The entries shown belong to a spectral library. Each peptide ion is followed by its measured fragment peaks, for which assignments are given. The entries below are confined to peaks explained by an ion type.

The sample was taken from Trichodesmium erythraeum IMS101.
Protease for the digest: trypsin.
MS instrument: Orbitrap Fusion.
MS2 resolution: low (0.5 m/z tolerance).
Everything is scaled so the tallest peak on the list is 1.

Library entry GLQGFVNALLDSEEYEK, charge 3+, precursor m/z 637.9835
m_z:1125.48 | h:0.24 | ion:y9
m_z:1012.39 | h:0.83 | ion:y8
m_z:901.40 | h:0.37 | ion:b9 13C
m_z:900.32 | h:1.00 | ion:b9
m_z:899.34 | h:0.73 | ion:y7
m_z:883.26 | h:0.32 | ion:b16 2+
m_z:784.25 | h:0.79 | ion:y6
m_z:699.28 | h:0.24 | ion:b7-NH3
m_z:697.27 | h:0.28 | ion:y5
m_z:680.33 | h:0.26 | ion:y5-NH3
m_z:568.23 | h:0.30 | ion:y4
m_z:503.31 | h:0.22 | ion:b5
m_z:439.17 | h:0.53 | ion:y3
m_z:299.26 | h:0.42 | ion:b3
m_z:258.13 | h:0.24 | ion:y2-H2O
m_z:171.15 | h:0.57 | ion:b2
m_z:143.05 | h:0.54 | ion:a2
m_z:136.10 | h:0.30 | ion:immonium Y
Chance of being right: 99%